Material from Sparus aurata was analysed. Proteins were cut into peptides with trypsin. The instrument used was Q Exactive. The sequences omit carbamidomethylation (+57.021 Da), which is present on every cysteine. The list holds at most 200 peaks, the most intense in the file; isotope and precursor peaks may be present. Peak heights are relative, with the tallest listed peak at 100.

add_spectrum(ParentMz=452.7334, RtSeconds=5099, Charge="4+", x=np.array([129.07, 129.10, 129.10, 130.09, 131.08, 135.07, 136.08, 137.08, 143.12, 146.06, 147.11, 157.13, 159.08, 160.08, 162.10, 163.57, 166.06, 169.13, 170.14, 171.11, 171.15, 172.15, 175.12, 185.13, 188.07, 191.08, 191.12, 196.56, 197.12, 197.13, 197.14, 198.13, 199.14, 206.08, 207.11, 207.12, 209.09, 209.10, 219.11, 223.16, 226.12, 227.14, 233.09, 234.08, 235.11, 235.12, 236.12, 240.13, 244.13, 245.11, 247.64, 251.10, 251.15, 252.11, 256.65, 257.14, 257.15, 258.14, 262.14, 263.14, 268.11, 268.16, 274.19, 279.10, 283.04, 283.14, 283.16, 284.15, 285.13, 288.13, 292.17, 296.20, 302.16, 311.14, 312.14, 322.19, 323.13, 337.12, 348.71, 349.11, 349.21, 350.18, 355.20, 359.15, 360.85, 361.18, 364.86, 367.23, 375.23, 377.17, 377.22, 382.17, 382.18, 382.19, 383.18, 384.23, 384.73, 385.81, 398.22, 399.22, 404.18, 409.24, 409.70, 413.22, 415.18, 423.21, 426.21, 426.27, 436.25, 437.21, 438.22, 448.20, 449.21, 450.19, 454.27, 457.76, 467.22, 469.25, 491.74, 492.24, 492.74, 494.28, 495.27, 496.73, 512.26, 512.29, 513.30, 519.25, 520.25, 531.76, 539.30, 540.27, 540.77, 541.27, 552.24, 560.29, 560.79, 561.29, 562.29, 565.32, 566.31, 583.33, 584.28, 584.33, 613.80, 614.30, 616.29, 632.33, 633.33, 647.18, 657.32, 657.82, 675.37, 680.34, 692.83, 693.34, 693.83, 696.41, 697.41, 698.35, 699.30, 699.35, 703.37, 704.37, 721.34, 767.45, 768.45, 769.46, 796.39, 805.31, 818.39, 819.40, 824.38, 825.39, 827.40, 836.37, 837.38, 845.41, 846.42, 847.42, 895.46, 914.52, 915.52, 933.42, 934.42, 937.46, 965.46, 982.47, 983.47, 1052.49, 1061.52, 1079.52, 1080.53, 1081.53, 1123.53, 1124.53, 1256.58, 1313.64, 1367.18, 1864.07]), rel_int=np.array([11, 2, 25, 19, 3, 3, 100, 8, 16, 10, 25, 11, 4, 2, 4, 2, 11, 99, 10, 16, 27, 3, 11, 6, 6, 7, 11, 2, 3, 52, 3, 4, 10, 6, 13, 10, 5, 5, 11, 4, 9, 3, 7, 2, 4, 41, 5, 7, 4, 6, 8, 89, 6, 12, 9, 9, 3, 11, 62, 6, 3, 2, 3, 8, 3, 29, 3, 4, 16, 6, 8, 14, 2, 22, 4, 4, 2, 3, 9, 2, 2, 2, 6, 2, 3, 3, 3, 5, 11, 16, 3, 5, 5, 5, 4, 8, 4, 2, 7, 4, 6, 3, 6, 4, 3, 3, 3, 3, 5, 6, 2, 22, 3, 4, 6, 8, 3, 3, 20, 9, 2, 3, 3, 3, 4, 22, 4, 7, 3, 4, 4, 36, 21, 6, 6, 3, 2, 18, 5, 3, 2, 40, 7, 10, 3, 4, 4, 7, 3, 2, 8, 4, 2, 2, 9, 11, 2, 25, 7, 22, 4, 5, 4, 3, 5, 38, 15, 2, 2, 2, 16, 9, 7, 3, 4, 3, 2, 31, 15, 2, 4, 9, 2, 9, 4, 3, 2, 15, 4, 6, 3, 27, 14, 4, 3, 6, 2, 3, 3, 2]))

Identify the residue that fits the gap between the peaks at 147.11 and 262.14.
The spacing comes out at 115.03. That corresponds to aspartate (D), residue mass 115.03.

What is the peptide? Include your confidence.
GAPVVASFPHFHLADDK (firm)

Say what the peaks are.
262.14 = y2+; 540.27 = y9++; 845.41 = y7+; 1079.52 = y9+; 147.11 = y1+; 129.10 = y1-H2O+; 698.35 = y6+; 448.20 = y4+; 540.77 = y9++ iso1; 491.74 = y8++; 130.09 = y1-NH3+; 561.29 = y5+; 377.17 = y3+; 982.47 = y8+; 846.42 = y7+ iso1; 296.20 = PVV internal; 1080.53 = y9+ iso1; 258.14 = VAS internal; 129.07 = b2+; 693.34 = y12++ iso1; 492.24 = y8++ iso1; 226.12 = b3+; 692.83 = y12++; 657.32 = y11++; 519.25 = PHFH internal; 632.33 = PHFHL internal; 240.13 = VAS-H2O internal; 398.22 = FHL internal; 454.27 = PVVAS internal; 245.11 = y2-NH3+; 437.21 = HLAD internal; 263.14 = y2+ iso1; 541.27 = y9++ iso2; 367.23 = APVV internal; 382.19 = FPH internal; 562.29 = y5+ iso1; 699.35 = y6+ iso1; 657.82 = y11++ iso1; 1081.53 = y9+ iso2; 322.19 = HLA internal; 614.30 = y10++ iso1; 827.40 = y7-H2O+; 399.22 = FHL internal iso1; 703.37 = PHFHLA internal; 244.13 = y2-H2O+; 983.47 = y8+ iso1; 1061.52 = y9-H2O+; 633.33 = PHFHL internal iso1; 704.37 = PHFHLA internal iso1; 469.25 = FHLA internal; 613.80 = y10++; 520.25 = PHFH internal iso1; 423.21 = y7++; 1313.64 = y11+; 449.21 = y4+ iso1; 415.18 = LADD internal; 693.83 = y12++ iso2; 492.74 = y8++ iso2; 847.42 = y7+ iso2; 359.15 = y3-H2O+; 268.16 = APV internal; 680.34 = y6-H2O+; 438.22 = HLAD internal iso1

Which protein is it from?
Lysosome membrane protein 2-like (LOC115592573, A0A671V3F1), residues 337 to 353.

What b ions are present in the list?
b2 and b3.